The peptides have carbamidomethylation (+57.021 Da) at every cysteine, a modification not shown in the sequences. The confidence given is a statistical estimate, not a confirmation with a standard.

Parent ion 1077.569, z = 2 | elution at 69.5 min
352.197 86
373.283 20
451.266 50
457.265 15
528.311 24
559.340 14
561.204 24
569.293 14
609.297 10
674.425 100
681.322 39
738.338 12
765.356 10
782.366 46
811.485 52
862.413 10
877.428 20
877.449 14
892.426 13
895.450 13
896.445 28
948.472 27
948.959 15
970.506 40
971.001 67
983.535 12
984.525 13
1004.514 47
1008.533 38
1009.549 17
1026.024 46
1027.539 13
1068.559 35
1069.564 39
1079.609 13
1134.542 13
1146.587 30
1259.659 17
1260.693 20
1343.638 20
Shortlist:
- TLHVDDTIIYGDHPGFLLK, 99%
PTMs: none; Chemical formula: C100H152N24O29; Theoretical neutral mass: 2153.1157 Da; Share of listed intensity explained: 64%; Bonds covered: 12 of 18; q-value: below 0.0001; Measured neutral mass: 2153.123 Da; Order taken from the database: T1-L2, G11-D12, P14-F16
Annotation: 352.197 [b3], 373.283 [y3], 451.266 [b4], 674.425 [y6], 681.322 [b6], 782.366 [b7], 811.485 [y7], 877.449 [b8-H2O], 895.450 [b8], 970.506 [y17 2+], 971.001 [y17 2+ isotope], 983.535 [y9], 1004.514 [b18 2+], 1008.533 [b9], 1068.559 [parent-H2O 2+], 1146.587 [y10], 1259.659 [y11], 1343.638 [b12]

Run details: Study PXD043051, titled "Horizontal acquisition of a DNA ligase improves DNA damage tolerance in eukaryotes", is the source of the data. This sample is of Adineta vaga origin. Recorded for this sample: material: whole animal soluble protein extract. Digestion enzyme: trypsin. MS/MS acquired on timsTOF Pro.